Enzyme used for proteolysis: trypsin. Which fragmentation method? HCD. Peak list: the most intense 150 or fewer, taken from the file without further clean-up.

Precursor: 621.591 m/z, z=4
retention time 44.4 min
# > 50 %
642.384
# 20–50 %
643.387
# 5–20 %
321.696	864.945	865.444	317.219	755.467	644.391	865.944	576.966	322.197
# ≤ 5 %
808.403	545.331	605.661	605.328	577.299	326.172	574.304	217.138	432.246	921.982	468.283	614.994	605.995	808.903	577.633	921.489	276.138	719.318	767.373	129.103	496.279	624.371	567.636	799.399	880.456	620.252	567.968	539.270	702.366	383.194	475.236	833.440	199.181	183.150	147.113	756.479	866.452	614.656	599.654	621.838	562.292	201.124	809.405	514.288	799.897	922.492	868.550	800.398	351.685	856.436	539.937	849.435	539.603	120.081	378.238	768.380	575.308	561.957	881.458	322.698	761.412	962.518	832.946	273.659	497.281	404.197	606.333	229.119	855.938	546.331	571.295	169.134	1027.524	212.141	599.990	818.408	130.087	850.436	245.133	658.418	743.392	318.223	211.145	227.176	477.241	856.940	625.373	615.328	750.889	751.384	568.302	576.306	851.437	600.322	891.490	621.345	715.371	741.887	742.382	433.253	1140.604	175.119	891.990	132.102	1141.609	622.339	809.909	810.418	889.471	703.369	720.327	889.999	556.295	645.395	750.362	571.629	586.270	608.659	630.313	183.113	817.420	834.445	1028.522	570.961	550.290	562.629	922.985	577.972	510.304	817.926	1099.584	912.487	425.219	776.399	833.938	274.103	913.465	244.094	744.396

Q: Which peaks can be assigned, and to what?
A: 147.113 -> y1 +K, 317.219 -> y3 +GL, 432.246 -> y4 +D, 545.331 -> y5 +L, 642.384 -> y6 +P, 321.696 -> y6^2, 755.467 -> y7 +L, 378.238 -> y7^2, 868.550 -> y8 +L, 761.412 -> y14^2, 891.490 -> y16^2 +FI, 276.138 -> b2 +M[Oxidation]K, 404.197 -> b3 +Q, 475.236 -> b4 +A, 574.304 -> b5 +V, 702.366 -> b6 +Q, 351.685 -> b6^2, 849.435 -> b7 +F, 425.219 -> b7^2, 962.518 -> b8 +I, 1099.584 -> b9 +H, 550.290 -> b9^2, 715.371 -> b12^2 +KDS, 750.889 -> b13^2 +A, 808.403 -> b14^2 +D, 539.270 -> b14^3, 864.945 -> b15^2 +L, 576.966 -> b15^3, 921.489 -> b16^2 +L, 614.656 -> b16^3, 129.103 -> y1-18, 130.087 -> y1-17, 624.371 -> y6-18, 212.141 -> b2-64, 229.119 -> b4-18^2, 510.304 -> b5-64, 556.295 -> b5-18, 605.328 -> b10-18^2, 741.887 -> b13-18^2, 799.399 -> b14-18^2, 855.938 -> b15-18^2, 856.436 -> b15-17^2, 912.487 -> b16-18^2, 183.150 -> int(LP-28), 199.181 -> int(LL-28), 211.145 -> int(LP), 227.176 -> int(LL), 274.103 -> int(DSA), 326.172 -> int(PLD), 383.194 -> int(PLDG), 496.279 -> int(PLDGL), 120.081 -> imm(F), 318.223 -> y3 13C, 322.197 -> y6^2 13C, 322.698 -> y6^2 13C2, 433.253 -> y4 13C, 497.281 -> int(PLDGL) 13C, 539.603 -> b14^3 13C, 539.937 -> b14^3 13C2, 546.331 -> y5 13C, 575.308 -> b5 13C, 576.306 -> b5 13C2, 577.299 -> b15^3 13C, 577.633 -> b15^3 13C2, 577.972 -> b15^3 13C3, 614.994 -> b16^3 13C, 615.328 -> b16^3 13C2, 625.373 -> y6-18 13C, 643.387 -> y6 13C, 644.391 -> y6 13C2, 645.395 -> y6 13C3, 703.369 -> b6 13C, 742.382 -> b13-18^2 13C, 751.384 -> b13^2 13C, 799.897 -> b14-18^2 13C, 800.398 -> b14-18^2 13C2, 808.903 -> b14^2 13C, 809.405 -> b14^2 13C2, 809.909 -> b14^2 13C3, 850.436 -> b7 13C, 851.437 -> b7 13C2, 856.940 -> b15-17^2 13C, 865.444 -> b15^2 13C, 865.944 -> b15^2 13C2, 866.452 -> b15^2 13C3, 891.990 -> y16^2 13C

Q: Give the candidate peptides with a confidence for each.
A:
  M[Oxidation]KQAVQFIHKDSADLLPLDGLK (99%)

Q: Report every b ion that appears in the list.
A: b2, b3, b4, b5, b6, b7, b8, b9, b12, b13, b14, b15 and b16.

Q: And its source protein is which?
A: Nuclear receptor-interacting protein 3 (NRIP3, Q9NQ35), residues 29 to 50.